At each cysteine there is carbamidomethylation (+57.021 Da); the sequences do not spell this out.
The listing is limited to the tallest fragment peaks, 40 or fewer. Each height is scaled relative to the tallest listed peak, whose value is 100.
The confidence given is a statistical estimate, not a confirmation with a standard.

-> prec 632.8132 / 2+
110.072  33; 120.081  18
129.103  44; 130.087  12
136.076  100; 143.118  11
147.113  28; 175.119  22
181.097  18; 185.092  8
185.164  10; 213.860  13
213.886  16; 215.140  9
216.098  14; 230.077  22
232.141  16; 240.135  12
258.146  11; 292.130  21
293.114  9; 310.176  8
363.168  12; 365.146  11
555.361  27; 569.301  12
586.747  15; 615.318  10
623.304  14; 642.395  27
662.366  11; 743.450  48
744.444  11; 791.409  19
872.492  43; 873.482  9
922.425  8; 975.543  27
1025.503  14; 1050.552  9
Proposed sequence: DGGYETSPLIGR
ID confidence: 99%
Mods: none; Molecular formula: C54H85N15O20; Theoretical neutral mass: 1263.6095 Da; Precursor error: +1.8 ppm; Protein match: Cubilin (cubn, A0A8M9PME6); Protein positions: 1120-1131; Protein's organism: Danio rerio; Order not fixed by the main ion series: D1-G3, P8-I10
Ion assignments: 136.076 Y immonium, 743.450 y7+, 872.492 y8+, 555.361 y5+, 642.395 y6+, 230.077 b3+, 175.119 y1+, 232.141 y2+

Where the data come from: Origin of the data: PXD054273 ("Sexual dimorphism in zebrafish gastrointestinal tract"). The sample was obtained from Danio rerio. Sample conditions: material: gastrointestinal tract. Enzymatic digestion was performed using trypsin. Instrument: Q Exactive HF; fragmentation: HCD.